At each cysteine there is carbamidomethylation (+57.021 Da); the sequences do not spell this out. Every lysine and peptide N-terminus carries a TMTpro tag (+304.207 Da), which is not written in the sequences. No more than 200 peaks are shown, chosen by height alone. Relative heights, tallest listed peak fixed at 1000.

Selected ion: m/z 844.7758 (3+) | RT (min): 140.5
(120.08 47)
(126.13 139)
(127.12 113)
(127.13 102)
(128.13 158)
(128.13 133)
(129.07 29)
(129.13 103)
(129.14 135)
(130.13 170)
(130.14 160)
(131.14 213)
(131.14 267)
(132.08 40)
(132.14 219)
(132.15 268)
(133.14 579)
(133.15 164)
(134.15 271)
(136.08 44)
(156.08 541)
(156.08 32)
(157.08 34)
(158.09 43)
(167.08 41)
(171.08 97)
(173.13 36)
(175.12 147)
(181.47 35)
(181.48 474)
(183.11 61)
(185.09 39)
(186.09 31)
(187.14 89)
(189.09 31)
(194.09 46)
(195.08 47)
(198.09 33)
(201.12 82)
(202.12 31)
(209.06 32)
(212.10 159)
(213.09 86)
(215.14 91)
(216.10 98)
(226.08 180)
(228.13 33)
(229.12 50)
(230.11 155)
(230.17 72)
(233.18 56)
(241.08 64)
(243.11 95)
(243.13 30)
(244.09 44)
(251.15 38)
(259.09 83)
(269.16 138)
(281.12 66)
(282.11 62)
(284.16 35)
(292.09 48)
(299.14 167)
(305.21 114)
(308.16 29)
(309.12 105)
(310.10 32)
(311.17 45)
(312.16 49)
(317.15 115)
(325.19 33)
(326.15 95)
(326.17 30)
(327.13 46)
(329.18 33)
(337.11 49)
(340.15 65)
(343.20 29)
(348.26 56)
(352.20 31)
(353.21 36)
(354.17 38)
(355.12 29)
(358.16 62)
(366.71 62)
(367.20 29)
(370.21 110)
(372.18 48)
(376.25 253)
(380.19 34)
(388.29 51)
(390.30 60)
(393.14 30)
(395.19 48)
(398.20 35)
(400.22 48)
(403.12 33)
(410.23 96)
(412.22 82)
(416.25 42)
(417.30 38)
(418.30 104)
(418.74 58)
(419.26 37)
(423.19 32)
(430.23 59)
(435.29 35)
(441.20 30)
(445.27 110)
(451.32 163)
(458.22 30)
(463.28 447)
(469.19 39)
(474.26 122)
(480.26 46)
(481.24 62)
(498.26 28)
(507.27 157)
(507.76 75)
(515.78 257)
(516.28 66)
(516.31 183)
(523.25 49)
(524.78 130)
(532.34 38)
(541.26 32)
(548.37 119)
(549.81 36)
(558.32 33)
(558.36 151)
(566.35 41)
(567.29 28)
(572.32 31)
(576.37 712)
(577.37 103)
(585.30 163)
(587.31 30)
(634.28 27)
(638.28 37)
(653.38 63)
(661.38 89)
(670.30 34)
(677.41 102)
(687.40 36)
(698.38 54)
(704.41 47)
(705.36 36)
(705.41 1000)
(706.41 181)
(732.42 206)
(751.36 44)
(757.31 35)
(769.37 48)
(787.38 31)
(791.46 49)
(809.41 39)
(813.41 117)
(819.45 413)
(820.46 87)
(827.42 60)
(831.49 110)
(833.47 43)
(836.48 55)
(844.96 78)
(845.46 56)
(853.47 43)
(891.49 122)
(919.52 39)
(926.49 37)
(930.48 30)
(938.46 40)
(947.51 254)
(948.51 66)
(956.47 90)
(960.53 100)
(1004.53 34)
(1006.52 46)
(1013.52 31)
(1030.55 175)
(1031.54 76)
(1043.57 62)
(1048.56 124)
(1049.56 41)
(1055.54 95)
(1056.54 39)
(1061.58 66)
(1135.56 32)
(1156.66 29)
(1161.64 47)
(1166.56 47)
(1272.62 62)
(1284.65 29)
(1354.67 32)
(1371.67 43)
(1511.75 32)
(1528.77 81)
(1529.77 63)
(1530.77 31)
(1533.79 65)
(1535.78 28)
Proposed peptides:
- ASLENQTLSTQVEELSQTLH: 99%
Error: +0.6 ppm
Explained intensity: 64%
Backbone bonds with an ion: 18 of 19
From protein: GRIP and coiled-coil domain-containing protein 2 (Gcc2, Q8CHG3)
Position in protein: 862-881
Taxon: Mus musculus
Observed mass: 2531.306 Da
Residues the ladder does not order: T10-Q11
Annotation: 126.13 tag reporter, 127.12 tag reporter, 127.13 tag reporter, 128.13 tag reporter, 128.13 tag reporter, 129.13 tag reporter, 129.14 tag reporter, 130.13 tag reporter, 130.14 tag reporter, 131.14 tag reporter, 131.14 tag reporter, 132.14 tag reporter, 132.15 tag reporter, 133.14 tag reporter, 133.15 tag reporter, 134.15 tag reporter, 156.08 y1, 157.08 y1 13C, 171.08 internal-ST-H2O, 173.13 internal-SL-CO, 183.11 internal-SL-H2O, 187.14 internal-TL-CO, 189.09 internal-ST, 198.09 internal-SQ-H2O, 201.12 internal-SL, 202.12 internal-QT-CO, 212.10 internal-QT-H2O, 215.14 internal-TL, 216.10 internal-SQ, 226.08 internal-EN-H2O, 228.13 internal-QV, 229.12 internal-VE, 230.11 internal-QT, 241.08 internal-EE-H2O, 243.11 internal-NQ, 243.13 internal-LE, 244.09 internal-EN, 251.15 y2-H2O, 259.09 internal-EE, 269.16 y2, 299.14 internal-STQ-H2O, 305.21 intact tag, 311.17 internal-TQV-H2O, 317.15 internal-STQ, 325.19 internal-QTL-H2O, 329.18 internal-TQV, 340.15 internal-VEE-H2O, 343.20 internal-QTL, 348.26 a1, 352.20 y3-H2O, 354.17 internal-EEL-H2O, 358.16 internal-VEE, 370.21 y3, 372.18 internal-EEL, 376.25 b1, 430.23 internal-QTLS, 435.29 a2, 445.27 b2-H2O, 458.22 internal-TQVE, 463.28 b2, 480.26 y4-H2O, 481.24 y4-NH3, 498.26 y4, 548.37 a3, 558.36 b3-H2O, 567.29 y5-H2O, 576.37 b3, 577.37 b3 13C, 585.30 y5, 677.41 a4, 687.40 b4-H2O, 698.38 y6, 705.41 b4, 706.41 b4 13C, 791.46 a5, 809.41 y7-H2O, 819.45 b5, 820.46 b5 13C, 827.42 y7, 919.52 a6, 930.48 b6-NH3, 938.46 y8-H2O, 947.51 b6, 948.51 b6 13C, 956.47 y8, 1030.55 b7-H2O, 1031.54 b7-H2O 13C, 1048.56 b7, 1049.56 b7 13C, 1055.54 y9, 1056.54 y9 13C, 1161.64 b8, 1166.56 y10-NH3, 1284.65 y11, 1371.67 y12

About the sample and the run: The study covers Homo sapiens and Mus musculus. Sample conditions: run type: fraction series; material: hippocampus; tmt channels: wild type and Crbn knockout mice (4 each); fraction: 4. Proteolytic enzyme: trypsin. Acquisition: HCD on Orbitrap Eclipse.